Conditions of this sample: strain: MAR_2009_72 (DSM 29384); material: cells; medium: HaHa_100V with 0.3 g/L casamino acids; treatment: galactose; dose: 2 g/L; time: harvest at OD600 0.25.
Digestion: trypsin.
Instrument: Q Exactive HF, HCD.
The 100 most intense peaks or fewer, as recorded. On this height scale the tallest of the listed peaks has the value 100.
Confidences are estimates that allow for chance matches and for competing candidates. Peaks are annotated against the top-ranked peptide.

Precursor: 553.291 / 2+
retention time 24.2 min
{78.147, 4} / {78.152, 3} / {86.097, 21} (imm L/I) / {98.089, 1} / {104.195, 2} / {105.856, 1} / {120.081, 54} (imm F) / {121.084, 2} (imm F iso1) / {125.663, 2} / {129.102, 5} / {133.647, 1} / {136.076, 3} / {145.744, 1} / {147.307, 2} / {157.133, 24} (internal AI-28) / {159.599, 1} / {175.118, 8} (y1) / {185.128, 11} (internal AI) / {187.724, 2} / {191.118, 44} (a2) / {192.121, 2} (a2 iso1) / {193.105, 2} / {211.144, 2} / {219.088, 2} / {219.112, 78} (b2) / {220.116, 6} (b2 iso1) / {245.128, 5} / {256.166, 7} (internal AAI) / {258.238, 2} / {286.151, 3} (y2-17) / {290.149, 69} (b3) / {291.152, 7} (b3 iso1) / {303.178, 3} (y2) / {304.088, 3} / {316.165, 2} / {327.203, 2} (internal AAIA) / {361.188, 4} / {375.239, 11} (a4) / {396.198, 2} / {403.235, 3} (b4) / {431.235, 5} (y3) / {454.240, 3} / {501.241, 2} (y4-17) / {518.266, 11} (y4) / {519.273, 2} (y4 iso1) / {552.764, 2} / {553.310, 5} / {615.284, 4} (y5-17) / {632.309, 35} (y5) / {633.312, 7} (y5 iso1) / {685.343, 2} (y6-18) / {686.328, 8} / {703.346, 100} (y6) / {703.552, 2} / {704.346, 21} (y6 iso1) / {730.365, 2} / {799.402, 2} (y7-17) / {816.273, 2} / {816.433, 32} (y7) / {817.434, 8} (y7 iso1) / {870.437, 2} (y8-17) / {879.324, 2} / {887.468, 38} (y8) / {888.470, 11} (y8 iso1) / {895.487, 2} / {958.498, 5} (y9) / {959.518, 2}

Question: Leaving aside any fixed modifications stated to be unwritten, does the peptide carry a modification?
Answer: No reportable modification.

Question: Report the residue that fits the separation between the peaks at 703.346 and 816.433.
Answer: With a residue mass of 113.084, leucine or isoleucine (L/I) matches the gap of 113.087.

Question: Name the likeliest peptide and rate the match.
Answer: FAAIANSQQR
Chance of being right: 0.99
Alternatives: none

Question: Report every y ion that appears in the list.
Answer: y1, y2, y3, y4, y5, y6, y7, y8 and y9.